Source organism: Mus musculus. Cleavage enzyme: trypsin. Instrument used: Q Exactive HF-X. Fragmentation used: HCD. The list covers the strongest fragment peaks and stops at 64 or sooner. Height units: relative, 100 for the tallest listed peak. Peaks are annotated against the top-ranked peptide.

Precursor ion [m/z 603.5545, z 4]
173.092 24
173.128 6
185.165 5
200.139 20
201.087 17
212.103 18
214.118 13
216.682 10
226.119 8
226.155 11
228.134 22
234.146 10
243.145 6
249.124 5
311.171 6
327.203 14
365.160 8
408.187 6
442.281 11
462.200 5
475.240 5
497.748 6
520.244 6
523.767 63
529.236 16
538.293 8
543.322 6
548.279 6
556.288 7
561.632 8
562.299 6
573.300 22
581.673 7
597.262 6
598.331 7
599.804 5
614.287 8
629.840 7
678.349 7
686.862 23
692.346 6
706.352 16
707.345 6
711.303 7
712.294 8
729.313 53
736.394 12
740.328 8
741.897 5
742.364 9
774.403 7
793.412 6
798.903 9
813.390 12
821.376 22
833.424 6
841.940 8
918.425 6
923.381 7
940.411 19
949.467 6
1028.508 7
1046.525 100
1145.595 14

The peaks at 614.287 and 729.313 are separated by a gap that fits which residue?
Observed difference: 115.026. Matching residue: aspartate (D). Residue mass: 115.027.

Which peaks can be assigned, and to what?
y2 +SK = 234.146 | y5 +GWA = 548.279 | y7 +GT = 706.352 | y8 +D = 821.376 | y9 +K = 949.467 | y9(2+) = 475.240 | y10 +P = 1046.525 | y10(2+) = 523.767 | y11 +V = 1145.595 | y11(2+) = 573.300 | y12(2+) +I = 629.840 | y13(2+) +N = 686.862 | y14(2+) +V = 736.394 | y15(2+) +N = 793.412 | y16(2+) +P = 841.940 | y16(3+) = 561.632 | b2 +AE = 201.087 | b6 = 614.287 | b7 +D = 729.313 | b7(2+) = 365.160 | b9 +PN = 940.411 | b10(2+) +V = 520.244 | y10-H2O = 1028.508 | y13-NH3(2+) = 678.349 | y16-NH3(2+) = 833.424 | b6-NH3 = 597.262 | b7-H2O = 711.303 | b7-NH3 = 712.294 | b9-NH3 = 923.381 | b9-NH3(2+) = 462.200 | a2 = 173.092 | internal NI-CO = 200.139 | internal PN = 212.103 | internal NV = 214.118 | internal PK = 226.155 | internal NI = 228.134 | internal NK = 243.145 | internal PNV = 311.171 | internal VNI = 327.203 | internal PNVNI = 538.293

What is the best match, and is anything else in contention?
AENKGNDPNVNIVPKDGTGWASK
How sure: firm, 99%